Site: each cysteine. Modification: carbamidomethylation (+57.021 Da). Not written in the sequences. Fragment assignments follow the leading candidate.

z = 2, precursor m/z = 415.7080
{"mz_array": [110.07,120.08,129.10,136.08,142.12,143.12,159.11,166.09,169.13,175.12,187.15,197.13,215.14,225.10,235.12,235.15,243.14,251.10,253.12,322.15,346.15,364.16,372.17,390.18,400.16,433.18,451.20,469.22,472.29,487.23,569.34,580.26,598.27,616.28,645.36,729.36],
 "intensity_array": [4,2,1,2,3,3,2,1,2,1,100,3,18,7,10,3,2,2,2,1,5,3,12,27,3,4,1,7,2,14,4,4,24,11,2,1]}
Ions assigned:
  166.09 y1
  253.12 y2
  390.18 y3
  487.23 y4
  616.28 y5
  729.36 y6
  215.14 b2
  372.17 y3-H2O
  469.22 y4-H2O
  598.27 y5-H2O
  197.13 b2-H2O
  187.15 a2
  225.10 int. HS
  235.12 int. PH
  243.14 int. IE
  322.15 int. PHS
  346.15 int. EPH-H2O
  364.16 int. EPH
  451.20 int. EPHS
  110.07 imm(H)
  120.08 imm(F)
Best match: TIEPHSF
Reliability: confident, 99%
Modifications: none
Elemental formula: C38H55N9O12
Theoretical neutral mass: 829.3970 Da
Precursor error: +5.3 ppm
Bonds covered: 6 of 6
Observed mass: 829.401 Da
Order taken from the database: none

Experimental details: Sample species: Homo sapiens. Acquired with HCD fragmentation.